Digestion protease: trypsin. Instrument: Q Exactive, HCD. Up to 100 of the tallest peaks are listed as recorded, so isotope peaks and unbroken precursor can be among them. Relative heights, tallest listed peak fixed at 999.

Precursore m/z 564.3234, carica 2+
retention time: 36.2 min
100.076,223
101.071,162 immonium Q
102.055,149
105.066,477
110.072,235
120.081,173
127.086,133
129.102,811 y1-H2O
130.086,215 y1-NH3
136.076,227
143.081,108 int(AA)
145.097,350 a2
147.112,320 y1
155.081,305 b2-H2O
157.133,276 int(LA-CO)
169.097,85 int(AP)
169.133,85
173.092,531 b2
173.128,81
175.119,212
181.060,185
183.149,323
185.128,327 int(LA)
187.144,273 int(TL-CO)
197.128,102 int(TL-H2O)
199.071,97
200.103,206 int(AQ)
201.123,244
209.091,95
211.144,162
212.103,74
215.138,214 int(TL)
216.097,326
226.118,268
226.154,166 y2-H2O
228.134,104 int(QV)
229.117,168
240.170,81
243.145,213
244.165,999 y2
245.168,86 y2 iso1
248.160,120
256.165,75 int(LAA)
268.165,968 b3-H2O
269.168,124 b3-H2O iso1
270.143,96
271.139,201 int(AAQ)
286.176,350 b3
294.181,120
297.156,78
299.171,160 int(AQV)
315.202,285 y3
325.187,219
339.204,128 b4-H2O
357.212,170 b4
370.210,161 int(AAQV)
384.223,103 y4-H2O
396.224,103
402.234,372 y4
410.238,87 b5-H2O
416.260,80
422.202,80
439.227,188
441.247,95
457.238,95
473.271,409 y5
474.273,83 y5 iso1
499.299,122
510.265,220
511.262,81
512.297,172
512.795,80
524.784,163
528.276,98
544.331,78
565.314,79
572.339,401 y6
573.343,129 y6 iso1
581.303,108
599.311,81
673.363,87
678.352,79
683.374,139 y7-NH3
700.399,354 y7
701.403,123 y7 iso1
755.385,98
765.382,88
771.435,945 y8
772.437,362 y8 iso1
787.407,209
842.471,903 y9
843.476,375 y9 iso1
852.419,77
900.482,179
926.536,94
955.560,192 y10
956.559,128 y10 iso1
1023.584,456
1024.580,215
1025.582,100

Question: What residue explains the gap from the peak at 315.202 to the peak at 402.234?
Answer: For a gap of 87.032, the match is serine (S), with residue mass 87.032.

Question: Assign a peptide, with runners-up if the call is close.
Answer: ATLAAQVASAPK (confident)

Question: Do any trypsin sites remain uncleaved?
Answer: Count: 0.

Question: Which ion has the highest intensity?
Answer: What appears at m/z 244.165 is y2, namely the last 2 residues (PK), charge 1+.

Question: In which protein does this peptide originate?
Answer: RH03791p (CG4887, Q8SZM4), residues 604 to 615 (shared; other genes: 1).

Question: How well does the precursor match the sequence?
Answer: The calculated m/z equals 564.3246; accordingly, the error equals -2.1 ppm.